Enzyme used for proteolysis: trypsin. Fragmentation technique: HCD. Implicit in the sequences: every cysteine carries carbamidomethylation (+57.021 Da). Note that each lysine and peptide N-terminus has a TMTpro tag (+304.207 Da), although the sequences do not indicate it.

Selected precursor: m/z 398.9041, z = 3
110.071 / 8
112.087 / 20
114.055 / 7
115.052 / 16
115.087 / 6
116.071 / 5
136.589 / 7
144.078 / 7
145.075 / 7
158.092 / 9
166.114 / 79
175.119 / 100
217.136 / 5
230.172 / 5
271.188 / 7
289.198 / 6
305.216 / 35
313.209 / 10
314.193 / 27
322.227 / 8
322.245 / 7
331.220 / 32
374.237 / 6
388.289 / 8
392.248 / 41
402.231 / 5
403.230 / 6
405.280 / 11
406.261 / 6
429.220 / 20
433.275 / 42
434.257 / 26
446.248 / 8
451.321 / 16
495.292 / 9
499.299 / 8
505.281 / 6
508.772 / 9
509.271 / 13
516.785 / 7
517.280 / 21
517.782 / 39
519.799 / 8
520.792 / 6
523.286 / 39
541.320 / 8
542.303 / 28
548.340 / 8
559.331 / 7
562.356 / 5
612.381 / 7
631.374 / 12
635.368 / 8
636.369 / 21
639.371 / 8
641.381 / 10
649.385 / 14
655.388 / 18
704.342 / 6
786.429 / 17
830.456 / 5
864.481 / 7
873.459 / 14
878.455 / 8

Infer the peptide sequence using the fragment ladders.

The precursor at m/z 398.9041 with charge 3+ has a neutral mass of 1193.690 Da.

From a start of water plus a proton (19.018), the y ions read from the C-terminal end:
y1 175.119: +156.101 = R
y2 331.220: +156.101 = R
y3 446.248: +115.028 = D
y4 559.331: +113.083 = L/I
What remains between the final y ion and the whole peptide (MH+)? 635.37 = an unassigned stretch

b ions, from the N-terminus, starting at a proton (1.007):
b1 392.248: +391.241 = S with the terminal +304.21
b2 523.286: +131.038 = M
b3 636.369: +113.083 = L/I
b5 864.481: +228.112 = a mass that would fit D + L/I, or E + V, or M + P
From the end of the b ladder to the whole peptide (MH+, less water): 312.21 = a mass that would fit R + R

The peptide SMIIDRR is the match, with a theoretical mass of 1193.688 Da. Note that the steps do not separate L from I.

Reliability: 99%
Annotation:
175.12  y1
331.22  y2
166.11  y2 2+
446.25  y3
559.33  y4
402.23  y6 2+
392.25  b1
523.29  b2
636.37  b3
864.48  b5
158.09  y1-NH3
313.21  y2-H2O
314.19  y2-NH3
429.22  y3-NH3
541.32  y4-H2O
542.30  y4-NH3
655.39  y5-NH3
786.43  y6-NH3
505.28  b2-H2O
495.29  a2
112.09  imm. R-NH3
305.22  whole tag